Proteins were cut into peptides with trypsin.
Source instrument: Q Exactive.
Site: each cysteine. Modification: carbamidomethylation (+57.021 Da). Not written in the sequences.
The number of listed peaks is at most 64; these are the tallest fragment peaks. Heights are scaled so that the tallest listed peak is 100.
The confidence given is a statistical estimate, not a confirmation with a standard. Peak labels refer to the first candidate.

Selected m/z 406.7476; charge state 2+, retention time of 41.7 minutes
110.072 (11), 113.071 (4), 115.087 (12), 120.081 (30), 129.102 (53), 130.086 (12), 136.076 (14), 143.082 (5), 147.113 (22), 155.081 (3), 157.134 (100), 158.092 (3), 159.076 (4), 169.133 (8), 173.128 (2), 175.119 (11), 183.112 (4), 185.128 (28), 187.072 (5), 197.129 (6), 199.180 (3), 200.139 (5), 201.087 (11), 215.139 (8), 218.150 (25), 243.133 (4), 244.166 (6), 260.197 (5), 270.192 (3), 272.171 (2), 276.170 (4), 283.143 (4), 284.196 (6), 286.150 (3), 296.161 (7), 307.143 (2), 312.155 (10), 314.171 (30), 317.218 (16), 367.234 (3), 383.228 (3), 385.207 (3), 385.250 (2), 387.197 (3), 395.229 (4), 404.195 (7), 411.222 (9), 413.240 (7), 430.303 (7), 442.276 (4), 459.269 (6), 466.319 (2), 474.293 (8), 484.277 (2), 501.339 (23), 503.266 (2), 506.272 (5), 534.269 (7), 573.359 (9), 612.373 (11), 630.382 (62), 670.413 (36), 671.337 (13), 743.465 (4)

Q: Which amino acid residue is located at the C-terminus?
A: K, lysine.

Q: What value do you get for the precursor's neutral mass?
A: It comes to 811.481 Da, via (m/z − 1.00728) × 2.

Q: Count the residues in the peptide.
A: Its length is 8 residues.

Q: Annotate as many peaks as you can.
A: 147.113: y1; 218.150: y2; 317.218: y3; 430.303: y4; 501.339: y5; 312.155: b3; 129.102: y1-H2O; 130.086: y1-NH3; 200.139: y2-H2O

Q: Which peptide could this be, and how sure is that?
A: DVPALVAK
P(correct): 98%

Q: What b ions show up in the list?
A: b3.

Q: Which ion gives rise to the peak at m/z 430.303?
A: m/z 430.303 is due to y4, that is, the last 4 residues (LVAK), charge 1+.

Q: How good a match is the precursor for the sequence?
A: The theoretical m/z is 406.7475, which gives an error of +0.4 ppm.